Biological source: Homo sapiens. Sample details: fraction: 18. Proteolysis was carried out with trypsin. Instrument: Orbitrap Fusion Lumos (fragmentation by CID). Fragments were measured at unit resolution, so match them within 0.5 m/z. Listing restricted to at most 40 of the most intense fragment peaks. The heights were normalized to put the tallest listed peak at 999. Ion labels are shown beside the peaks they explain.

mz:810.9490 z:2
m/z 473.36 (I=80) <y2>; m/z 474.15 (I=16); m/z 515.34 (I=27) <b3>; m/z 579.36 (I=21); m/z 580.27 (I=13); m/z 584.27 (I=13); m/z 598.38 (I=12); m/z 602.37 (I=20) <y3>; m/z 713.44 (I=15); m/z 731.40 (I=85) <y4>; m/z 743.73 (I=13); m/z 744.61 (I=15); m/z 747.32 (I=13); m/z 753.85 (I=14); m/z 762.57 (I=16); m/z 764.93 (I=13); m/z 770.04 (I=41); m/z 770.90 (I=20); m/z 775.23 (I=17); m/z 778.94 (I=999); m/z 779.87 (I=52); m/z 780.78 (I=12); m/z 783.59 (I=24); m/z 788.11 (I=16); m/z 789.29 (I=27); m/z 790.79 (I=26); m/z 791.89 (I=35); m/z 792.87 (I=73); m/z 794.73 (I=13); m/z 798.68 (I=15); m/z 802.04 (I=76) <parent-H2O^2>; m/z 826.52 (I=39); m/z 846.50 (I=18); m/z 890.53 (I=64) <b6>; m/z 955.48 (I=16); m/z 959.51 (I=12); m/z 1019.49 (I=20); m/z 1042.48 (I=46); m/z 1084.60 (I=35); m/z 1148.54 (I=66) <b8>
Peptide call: (tmt)-TLAM(ox)LDEEPK(tmt), probability 99%
Elemental formula: C65[13C]8H123N13[15N]2O23S; Error: -0.7 ppm; Organism: Homo sapiens; Order taken from the database: T1-A3, M4-D6, P9-K10